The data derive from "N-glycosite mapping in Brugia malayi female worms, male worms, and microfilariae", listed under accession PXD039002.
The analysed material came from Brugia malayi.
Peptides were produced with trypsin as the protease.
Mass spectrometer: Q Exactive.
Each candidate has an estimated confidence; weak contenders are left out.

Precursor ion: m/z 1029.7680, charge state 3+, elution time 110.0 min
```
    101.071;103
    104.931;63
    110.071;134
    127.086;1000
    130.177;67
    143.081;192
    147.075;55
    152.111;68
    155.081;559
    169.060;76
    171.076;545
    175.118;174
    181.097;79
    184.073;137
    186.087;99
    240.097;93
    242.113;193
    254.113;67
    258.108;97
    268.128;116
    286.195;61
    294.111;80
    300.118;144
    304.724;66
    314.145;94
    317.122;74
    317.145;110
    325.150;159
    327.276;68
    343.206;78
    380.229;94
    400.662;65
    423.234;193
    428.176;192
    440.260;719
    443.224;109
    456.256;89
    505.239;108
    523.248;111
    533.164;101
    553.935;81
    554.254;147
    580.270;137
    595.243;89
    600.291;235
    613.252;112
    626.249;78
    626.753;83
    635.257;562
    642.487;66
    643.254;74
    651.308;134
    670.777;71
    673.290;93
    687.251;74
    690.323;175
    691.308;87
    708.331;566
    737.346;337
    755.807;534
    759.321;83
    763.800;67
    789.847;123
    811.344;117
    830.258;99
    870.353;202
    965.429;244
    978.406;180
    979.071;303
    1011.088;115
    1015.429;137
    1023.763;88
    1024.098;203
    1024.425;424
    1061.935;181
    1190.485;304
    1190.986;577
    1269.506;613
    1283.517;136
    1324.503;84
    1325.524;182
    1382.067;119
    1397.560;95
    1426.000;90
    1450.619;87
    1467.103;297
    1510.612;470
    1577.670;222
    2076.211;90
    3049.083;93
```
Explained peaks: 101.071 [immonium Q], 110.071 [immonium H], 127.086 [a2], 143.081 [int(P(+15.99)G-CO)], 155.081 [b2], 171.076 [int(P(+15.99)G)], 175.118 [y1], 186.087 [int(GQ)], 240.097 [int(EQ-H2O)], 242.113 [int(QP(+15.99))], 258.108 [int(EQ)], 268.128 [b3], 300.118 [int(P(+15.99)GE)], 314.145 [int(QGQ)], 325.150 [b4], 343.206 [y3], 423.234 [y4-NH3], 428.176 [int(P(+15.99)GEQ)], 440.260 [y4], 505.239 [b6-H2O], 523.248 [b6], 533.164 [int(P(+15.99)GSC(+57.02)D)], 554.254 [int(P(+15.99)GPTGQ)], 580.270 [b7], 600.291 [y5], 613.252 [int(P(+15.99)GEQGQ)], 626.249 [y11-H2O(2+)], 626.753 [y11-H2O(2+) M+1], 635.257 [y11(2+)], 670.777 [y12(2+)], 690.323 [b8-H2O], 691.308 [b8-NH3], 708.331 [b8], 737.346 [y6], 755.807 [y14(2+)], 965.429 [b11], 978.406 [y29(3+)], 1023.763 [prec-H2O(3+)], 1024.098 [prec-NH3(3+)], 1024.425 [prec-NH3(3+) M+1], 1061.935 [y20(2+)], 1190.485 [y23(2+)], 1190.986 [y23(2+) M+1], 1269.506 [y11], 1324.503 [b27(2+)], 1382.067 [y27(2+)], 1397.560 [y13], 1467.103 [y29(2+)], 1510.612 [y14], 1577.670 [b17]
Leading candidate: GPP(+15.99)GPTGQP(+15.99)GSP(+15.99)GEQGQP(+15.99)GAP(+15.99)GSC(+57.02)DHC(+57.02)PPAR 75%; or something unlisted 25%
Precursor neutral mass: 3086.282 Da